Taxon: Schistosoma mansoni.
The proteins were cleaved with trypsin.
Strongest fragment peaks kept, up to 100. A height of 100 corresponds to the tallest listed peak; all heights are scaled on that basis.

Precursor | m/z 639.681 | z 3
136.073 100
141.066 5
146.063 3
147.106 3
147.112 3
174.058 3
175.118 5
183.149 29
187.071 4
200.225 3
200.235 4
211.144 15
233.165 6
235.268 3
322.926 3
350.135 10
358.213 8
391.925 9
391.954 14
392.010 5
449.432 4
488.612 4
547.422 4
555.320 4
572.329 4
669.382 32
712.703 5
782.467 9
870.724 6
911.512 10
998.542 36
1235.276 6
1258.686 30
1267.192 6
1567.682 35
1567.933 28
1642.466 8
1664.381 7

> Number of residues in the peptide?
Residues: 16.

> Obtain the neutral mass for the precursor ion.
Neutral mass = 3 × (m/z − 1.00728) = 1916.021 Da.

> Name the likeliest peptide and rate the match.
  ADYVPIFLSEIPHLFR, 0.99

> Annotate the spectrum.
y1 175.118
y4 572.329
y5 669.382
y6 782.467
y7 911.512
y8 998.542
y10 1258.686
b2 187.071
b3 350.135
int PI-CO 183.149
int PI 211.144
int PIF 358.213
Y immonium 136.073

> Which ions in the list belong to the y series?
y1, y4, y5, y6, y7, y8 and y10.

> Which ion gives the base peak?
The identity of the m/z 136.073 peak is Y immonium: the immonium ion of tyrosine.

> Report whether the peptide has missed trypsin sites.
No, none.

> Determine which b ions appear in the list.
b2 and b3.